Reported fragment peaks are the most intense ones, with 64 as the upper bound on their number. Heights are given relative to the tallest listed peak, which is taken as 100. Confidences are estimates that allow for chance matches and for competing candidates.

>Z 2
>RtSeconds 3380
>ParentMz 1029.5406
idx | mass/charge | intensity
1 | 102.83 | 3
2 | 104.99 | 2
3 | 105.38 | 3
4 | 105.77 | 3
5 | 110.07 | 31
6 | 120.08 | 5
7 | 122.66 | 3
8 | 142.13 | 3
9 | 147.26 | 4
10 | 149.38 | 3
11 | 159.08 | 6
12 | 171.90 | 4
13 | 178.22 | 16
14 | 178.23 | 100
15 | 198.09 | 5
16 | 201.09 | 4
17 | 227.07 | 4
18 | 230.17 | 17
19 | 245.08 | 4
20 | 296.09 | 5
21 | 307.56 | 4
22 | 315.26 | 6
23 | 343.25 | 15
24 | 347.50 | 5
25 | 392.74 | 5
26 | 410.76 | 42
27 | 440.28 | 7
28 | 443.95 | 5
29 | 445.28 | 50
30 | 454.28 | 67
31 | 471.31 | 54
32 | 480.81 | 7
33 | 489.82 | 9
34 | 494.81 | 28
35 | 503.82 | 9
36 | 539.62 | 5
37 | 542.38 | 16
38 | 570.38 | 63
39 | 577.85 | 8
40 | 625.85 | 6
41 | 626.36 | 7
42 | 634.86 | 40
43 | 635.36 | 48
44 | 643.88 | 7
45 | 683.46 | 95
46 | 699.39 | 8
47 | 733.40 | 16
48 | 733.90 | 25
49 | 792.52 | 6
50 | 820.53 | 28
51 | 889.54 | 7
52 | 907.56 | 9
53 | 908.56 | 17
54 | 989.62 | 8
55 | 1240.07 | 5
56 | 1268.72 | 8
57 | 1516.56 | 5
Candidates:
#1 [+229.1629]-IQVLHSVFDQSAELNE - highly likely, 90%
Modified residues: a TMT 6/10/11-plex tag on the N-terminus
Calculated monoisotopic mass: 2057.0632 Da
Error: +1.7 ppm
Share of listed intensity explained: 59%
Bonds covered: 7 of 15
Observed mass: 2057.067 Da
Fragment ions:
- 110.07: Imm-H
- 120.08: Imm-F
- 159.08: internal SA
- 201.09: internal AE
- 230.17: cleaved tag
- 245.08: y2-NH3
- 315.26: a1
- 343.25: b1
- 454.28: b2-NH3
- 471.31: b2
- 542.38: a3
- 570.38: b3
- 625.85: b9-H2O^2
- 626.36: b9-H2O^2 isotope
- 634.86: b9^2
- 635.36: b9^2 isotope
- 683.46: b4
- 733.40: b11-H2O^2
- 733.90: b11-NH3^2
- 820.53: b5
- 889.54: b6-H2O
- 907.56: b6
- 1268.72: b9

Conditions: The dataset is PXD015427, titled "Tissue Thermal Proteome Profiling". Material from Rattus norvegicus was analysed. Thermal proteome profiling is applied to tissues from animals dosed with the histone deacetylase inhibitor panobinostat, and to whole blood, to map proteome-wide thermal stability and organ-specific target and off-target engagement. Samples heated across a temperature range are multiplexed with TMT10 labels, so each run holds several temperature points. Proteins were cut into peptides with trypsin. The measurements used Q Exactive as the mass spectrometer and HCD for fragmentation.